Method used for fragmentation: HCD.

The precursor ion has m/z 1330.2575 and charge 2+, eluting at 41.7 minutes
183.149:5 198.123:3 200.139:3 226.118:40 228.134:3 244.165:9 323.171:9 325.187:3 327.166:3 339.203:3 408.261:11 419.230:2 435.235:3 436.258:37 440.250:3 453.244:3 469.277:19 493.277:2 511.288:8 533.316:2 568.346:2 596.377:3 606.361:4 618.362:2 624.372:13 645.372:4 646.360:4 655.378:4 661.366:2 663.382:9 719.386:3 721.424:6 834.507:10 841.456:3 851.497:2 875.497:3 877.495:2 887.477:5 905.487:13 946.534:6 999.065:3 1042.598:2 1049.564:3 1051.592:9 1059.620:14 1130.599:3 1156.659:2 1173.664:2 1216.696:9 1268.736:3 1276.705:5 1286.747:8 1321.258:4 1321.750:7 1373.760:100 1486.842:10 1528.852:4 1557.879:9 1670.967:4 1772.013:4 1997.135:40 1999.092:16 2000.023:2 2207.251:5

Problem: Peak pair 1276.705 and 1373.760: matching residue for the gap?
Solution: The interval measures 97.055 and matches proline (P), residue mass 97.053.

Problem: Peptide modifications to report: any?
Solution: No.

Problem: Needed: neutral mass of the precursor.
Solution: A neutral mass of 2658.500 Da follows from (m/z − 1.00728) × 2.

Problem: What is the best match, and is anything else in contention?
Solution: QVPQPIPQTLALPPQPLWSVPQPK
Estimated probability: 99%
Could also be: n/a

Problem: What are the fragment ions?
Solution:
mz,ion
198.123,internal-PQ-CO
200.139,a2
226.118,internal-PQ
228.134,b2
244.165,y2
323.171,internal-PQP
325.187,b3
327.166,internal-PQT
339.203,internal-QPI
435.235,b4-H2O
436.258,internal-PQPI
440.250,internal-IPQT
453.244,b4
469.277,y4
511.288,internal-PQTLA
568.346,y5
624.372,internal-PQTLAL
645.372,b6-H2O
646.360,b6-NH3
655.378,y6
661.366,internal-PQPIPQ
663.382,b6
719.386,internal-PPQPLW
841.456,y7
999.065,y18^2+
1051.592,y9
1173.664,b11
1216.696,y22^2+
1268.736,b12-H2O
1276.705,y11
1286.747,b12
1321.258,prec-H2O^2+
1321.750,prec-NH3^2+
1373.760,y12
1486.842,y13
1557.879,y14
1670.967,y15
1772.013,y16
1997.135,y18
2207.251,y20

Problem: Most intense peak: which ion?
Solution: The annotation at m/z 1373.760 is y12, which stands for the last 12 residues (PPQPLWSVPQPK), charge 1+.

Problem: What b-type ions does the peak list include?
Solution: b2, b3, b4, b6, b11 and b12.